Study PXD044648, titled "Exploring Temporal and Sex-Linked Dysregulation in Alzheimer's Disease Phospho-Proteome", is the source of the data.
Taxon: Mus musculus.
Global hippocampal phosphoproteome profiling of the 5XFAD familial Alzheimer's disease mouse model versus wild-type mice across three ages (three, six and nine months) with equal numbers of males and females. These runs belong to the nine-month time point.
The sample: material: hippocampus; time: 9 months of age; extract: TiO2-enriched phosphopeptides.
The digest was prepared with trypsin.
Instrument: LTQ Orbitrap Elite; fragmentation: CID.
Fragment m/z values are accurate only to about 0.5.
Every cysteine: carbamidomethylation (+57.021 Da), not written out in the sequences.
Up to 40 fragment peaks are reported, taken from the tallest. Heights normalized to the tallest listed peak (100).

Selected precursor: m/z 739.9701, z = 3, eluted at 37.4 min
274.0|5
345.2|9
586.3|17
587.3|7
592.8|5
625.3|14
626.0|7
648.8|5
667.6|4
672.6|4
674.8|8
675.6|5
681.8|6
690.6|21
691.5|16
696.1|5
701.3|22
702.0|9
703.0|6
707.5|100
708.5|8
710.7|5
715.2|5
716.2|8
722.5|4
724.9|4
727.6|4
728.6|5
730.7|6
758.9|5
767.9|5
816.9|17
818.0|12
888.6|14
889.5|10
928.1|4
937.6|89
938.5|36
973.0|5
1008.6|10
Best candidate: SDAAPAASDS(ph)KPSS(ph)AEPAPSSK (confidence 0.35); alternatively SDAAPAASDS(ph)KPS(ph)SAEPAPSSK (confidence 0.25); alternatively SDAAPAASDSKPS(ph)S(ph)AEPAPSSK (confidence 0.20); alternatively SDAAPAAS(ph)DSKPSS(ph)AEPAPSSK (confidence 0.05)
The doubt is over which residue is modified.
Measured neutral mass: 2216.888 Da
Assignments (top candidate):
| m/z | ion |
|---|---|
| 274.0 | b3+ |
| 345.2 | b4+ |
| 586.3 | y6+ |
| 587.3 | y6+ M+1 |
| 707.5 | parent-H3PO4+++ |
| 715.2 | y7+ |
| 767.9 | b16-H3PO4++ |
| 816.9 | b16++ |
| 888.6 | y18-H3PO4++ or y17++ |
| 937.6 | y18++ |
| 973.0 | y19++ |
| 1008.6 | y20++ |